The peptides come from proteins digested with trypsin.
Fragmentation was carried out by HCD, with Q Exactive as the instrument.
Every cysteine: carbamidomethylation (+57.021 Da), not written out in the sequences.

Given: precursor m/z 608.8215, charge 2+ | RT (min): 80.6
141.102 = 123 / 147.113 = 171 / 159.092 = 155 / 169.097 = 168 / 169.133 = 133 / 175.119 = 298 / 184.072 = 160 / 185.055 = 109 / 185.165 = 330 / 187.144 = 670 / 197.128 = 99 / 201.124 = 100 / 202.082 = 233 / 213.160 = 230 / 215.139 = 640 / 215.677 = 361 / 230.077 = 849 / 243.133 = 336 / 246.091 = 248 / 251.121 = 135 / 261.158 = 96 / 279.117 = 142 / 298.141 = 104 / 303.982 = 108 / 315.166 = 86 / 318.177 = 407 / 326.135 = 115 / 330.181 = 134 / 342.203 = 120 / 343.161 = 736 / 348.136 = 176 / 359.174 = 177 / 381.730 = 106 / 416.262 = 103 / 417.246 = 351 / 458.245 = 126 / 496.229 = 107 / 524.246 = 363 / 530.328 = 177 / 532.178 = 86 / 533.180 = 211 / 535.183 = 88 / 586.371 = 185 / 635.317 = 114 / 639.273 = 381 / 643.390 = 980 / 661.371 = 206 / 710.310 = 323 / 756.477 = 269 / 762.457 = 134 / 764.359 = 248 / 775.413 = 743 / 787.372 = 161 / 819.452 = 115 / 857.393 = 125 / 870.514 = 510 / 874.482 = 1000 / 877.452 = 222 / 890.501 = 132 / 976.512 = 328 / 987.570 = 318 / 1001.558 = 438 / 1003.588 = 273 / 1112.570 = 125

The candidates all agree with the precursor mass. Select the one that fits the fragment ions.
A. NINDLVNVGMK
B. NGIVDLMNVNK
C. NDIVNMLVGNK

Answer: C, NDIVNMLVGNK.

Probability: 0.99
Assigned peaks: y1 at 147.11, y2 at 261.16, y3 at 318.18, y4 at 417.25, y5 at 530.33, y6 at 661.37, y7 at 775.41, y8 at 874.48, y9 at 987.57, b2 at 230.08, b3 at 343.16, b3-NH3 at 326.14, a2 at 202.08, a3 at 315.17, internal NML at 359.17, internal IVNM at 458.25
Likely also present: TLMNLGGLAVAR/2 at m/z 608.35, with y1 at 175.12, b2 at 215.14, y4 at 416.26, y6 at 586.37, y7 at 643.39, y8 at 756.48, y9 at 870.51, y10 at 1001.56